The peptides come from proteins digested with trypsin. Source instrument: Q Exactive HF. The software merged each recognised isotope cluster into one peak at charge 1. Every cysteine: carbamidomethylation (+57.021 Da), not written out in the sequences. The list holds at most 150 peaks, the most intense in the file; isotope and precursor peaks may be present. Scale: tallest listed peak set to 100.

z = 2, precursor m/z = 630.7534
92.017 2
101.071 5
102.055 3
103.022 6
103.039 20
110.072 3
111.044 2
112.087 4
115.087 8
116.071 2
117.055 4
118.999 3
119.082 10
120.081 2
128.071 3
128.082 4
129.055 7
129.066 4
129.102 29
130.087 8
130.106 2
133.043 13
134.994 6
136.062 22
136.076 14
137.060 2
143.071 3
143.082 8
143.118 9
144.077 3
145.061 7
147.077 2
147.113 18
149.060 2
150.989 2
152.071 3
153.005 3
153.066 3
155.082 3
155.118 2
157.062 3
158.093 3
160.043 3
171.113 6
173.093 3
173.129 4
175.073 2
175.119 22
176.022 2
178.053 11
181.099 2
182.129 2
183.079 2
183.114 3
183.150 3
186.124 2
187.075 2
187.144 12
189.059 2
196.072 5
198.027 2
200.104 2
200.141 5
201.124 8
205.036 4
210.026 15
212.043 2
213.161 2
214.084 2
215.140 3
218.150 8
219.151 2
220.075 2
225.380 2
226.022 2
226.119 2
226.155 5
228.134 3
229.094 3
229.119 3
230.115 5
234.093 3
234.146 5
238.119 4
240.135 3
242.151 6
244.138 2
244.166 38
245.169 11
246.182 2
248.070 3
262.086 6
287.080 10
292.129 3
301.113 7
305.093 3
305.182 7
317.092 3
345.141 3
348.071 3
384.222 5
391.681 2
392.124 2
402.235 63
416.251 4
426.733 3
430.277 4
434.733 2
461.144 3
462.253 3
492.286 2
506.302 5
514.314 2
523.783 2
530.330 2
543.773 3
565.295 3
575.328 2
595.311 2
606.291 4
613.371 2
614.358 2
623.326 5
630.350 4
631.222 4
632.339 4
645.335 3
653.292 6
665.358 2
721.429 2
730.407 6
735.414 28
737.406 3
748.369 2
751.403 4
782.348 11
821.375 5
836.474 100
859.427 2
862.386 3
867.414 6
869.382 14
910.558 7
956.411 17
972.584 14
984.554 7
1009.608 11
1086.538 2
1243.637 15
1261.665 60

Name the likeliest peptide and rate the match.
[+43.0058]-TCSSCGYPSAK
Match confidence: probable
Close rivals: none

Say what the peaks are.
129.102 [y1-H2O], 130.087 [y1-NH3], 130.106 [y1-H2O 13C], 133.043 [C(cam) immonium], 136.076 [Y immonium], 145.061 [b1], 147.113 [y1], 200.141 [y2-H2O], 201.124 [y2-NH3], 218.150 [y2], 219.151 [y2 13C], 287.080 [b2-H2O], 305.093 [b2], 305.182 [y3], 384.222 [y4-H2O], 391.681 [y7^2], 392.124 [b3], 402.235 [y4], 461.144 [b4-H2O], 565.295 [y5], 782.348 [y7], 869.382 [y8], 956.411 [y9]

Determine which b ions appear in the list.
b1, b2 and b3.

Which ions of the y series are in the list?
y1, y2, y3, y4, y5, y7, y8 and y9.